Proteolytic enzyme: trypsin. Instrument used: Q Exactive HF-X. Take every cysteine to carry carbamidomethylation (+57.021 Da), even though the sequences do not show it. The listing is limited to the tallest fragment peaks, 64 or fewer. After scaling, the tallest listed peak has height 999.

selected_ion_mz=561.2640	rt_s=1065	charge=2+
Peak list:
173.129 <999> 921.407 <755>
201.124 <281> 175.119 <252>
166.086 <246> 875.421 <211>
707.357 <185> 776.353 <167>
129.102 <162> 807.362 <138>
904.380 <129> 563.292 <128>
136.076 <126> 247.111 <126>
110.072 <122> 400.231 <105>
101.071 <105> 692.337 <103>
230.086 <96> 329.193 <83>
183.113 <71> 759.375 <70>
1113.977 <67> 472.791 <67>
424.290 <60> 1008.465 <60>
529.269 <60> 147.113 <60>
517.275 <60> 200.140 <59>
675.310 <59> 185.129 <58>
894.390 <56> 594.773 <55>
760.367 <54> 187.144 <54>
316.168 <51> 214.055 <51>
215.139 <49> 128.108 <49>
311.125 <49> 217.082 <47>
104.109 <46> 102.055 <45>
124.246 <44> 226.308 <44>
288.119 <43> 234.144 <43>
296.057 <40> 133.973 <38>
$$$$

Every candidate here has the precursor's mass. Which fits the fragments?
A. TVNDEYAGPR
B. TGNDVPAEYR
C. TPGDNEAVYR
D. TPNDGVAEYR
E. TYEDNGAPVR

It is A, TVNDEYAGPR. b and y ions matched: 8 for A, 1 for B, 1 for C, 1 for D and 1 for E.

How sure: firm, 99%
What each peak is: immonium E at 102.055, immonium Y at 136.076, a(2) at 173.129, y(1) at 175.119, b(2)-18 at 183.113, b(2) at 201.124, y(3) at 329.193, y(4) at 400.231, y(5) at 563.292, y(6)-17 at 675.310, y(6) at 692.337, y(7) at 807.362, y(8)-17 at 904.380, y(8) at 921.407